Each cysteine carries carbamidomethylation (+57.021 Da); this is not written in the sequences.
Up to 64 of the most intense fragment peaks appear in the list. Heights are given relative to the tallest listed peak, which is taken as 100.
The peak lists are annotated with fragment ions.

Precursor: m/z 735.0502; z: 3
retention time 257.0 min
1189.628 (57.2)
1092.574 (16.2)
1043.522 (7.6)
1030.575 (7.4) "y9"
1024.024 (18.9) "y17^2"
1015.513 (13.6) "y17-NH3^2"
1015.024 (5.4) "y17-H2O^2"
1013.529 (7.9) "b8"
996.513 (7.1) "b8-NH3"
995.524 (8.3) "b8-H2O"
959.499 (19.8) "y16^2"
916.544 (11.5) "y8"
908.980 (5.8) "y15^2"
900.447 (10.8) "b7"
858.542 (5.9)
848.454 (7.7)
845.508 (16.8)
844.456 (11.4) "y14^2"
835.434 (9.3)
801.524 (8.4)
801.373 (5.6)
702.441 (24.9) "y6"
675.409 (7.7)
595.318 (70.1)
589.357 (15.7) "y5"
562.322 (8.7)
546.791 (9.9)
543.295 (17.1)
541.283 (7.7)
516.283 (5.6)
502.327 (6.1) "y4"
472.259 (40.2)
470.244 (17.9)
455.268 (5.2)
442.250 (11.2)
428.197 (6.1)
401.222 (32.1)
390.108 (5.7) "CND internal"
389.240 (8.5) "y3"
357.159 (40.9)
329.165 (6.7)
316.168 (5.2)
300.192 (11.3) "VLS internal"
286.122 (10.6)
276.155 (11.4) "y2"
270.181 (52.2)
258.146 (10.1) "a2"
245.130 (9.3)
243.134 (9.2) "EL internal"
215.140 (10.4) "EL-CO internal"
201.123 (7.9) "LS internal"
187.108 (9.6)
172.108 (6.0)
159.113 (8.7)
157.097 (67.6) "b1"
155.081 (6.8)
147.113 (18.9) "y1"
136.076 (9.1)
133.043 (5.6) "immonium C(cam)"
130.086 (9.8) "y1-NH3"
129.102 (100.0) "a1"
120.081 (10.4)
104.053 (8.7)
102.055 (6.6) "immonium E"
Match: [Carbamyl]-IETELRDICNDVLSLLEK [99%]
Chemical formula: C93H159N25O34S; Explained intensity: 45%; Bond coverage: 14 of 17; Order taken from the database: L5-D7, D11-V12

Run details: The sample was obtained from Homo sapiens. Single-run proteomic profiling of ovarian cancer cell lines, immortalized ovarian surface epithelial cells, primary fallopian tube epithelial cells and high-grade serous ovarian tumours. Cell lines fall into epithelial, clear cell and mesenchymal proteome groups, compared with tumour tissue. Experimental condition: material: cell line; strain: KURAMOCHI. Digested with trypsin. These are HCD spectra.